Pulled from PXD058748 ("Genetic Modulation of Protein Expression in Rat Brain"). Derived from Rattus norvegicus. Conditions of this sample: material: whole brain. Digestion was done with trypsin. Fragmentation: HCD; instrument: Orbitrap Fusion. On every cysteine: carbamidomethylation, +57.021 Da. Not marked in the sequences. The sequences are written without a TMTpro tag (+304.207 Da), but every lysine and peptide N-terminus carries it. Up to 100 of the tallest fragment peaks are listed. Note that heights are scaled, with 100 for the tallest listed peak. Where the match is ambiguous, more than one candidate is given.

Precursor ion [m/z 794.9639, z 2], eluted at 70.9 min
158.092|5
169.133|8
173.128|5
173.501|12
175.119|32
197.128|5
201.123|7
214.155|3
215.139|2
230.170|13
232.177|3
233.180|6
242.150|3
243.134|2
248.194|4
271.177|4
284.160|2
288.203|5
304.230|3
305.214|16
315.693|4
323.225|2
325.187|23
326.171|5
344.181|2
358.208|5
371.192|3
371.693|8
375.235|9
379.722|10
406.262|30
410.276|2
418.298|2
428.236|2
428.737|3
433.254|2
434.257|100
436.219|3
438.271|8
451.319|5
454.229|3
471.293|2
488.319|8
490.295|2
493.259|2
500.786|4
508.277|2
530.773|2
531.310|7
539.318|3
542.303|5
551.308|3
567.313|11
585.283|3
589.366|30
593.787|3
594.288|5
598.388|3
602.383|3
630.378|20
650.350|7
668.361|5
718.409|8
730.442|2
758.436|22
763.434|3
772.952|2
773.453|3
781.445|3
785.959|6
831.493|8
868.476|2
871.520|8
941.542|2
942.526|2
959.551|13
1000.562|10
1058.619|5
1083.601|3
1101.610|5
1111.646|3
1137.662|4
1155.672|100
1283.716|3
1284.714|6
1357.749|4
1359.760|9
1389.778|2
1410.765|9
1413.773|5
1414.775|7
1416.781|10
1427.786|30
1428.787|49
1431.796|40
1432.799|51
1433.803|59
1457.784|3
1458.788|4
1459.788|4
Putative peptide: EPVQLETLSIR
Chance of being right: 99%
Modifications: only the fixed ones
Monoisotopic mass: 1587.9157 Da
Explained intensity: 56%
Bond coverage: 10 of 10
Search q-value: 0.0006
Protein match: Small nuclear ribonucleoprotein Sm D1 (Snrpd1, A6KNE7)
Precursor neutral mass: 1587.913 Da
Explained peaks:
175.119,y1
288.203,y2
375.235,y3
488.319,y4
589.366,y5
718.409,y6
831.493,y7
959.551,y8
1058.619,y9
1155.672,y10
434.257,b1
531.310,b2
630.378,b3
758.436,b4
871.520,b5
1000.562,b6
1101.610,b7
158.092,y1-NH3
271.177,y2-NH3
358.208,y3-NH3
471.293,y4-NH3
941.542,y8-H2O
942.526,y8-NH3
1137.662,y10-H2O
1083.601,b7-H2O
1283.716,b9-H2O
406.262,a1
602.383,a3
730.442,a4
785.959,p-H2O^2+
169.133,internal PV-CO
173.128,internal LS-CO
197.128,internal PV
201.123,internal LS
214.155,internal QL-CO
215.139,internal TL
242.150,internal QL
243.134,internal LE
325.187,internal PVQ
326.171,internal LET-H2O
344.181,internal LET
371.192,internal QLE
438.271,internal PVQL
567.313,internal PVQLE
668.361,internal PVQLET
305.214,cleaved tag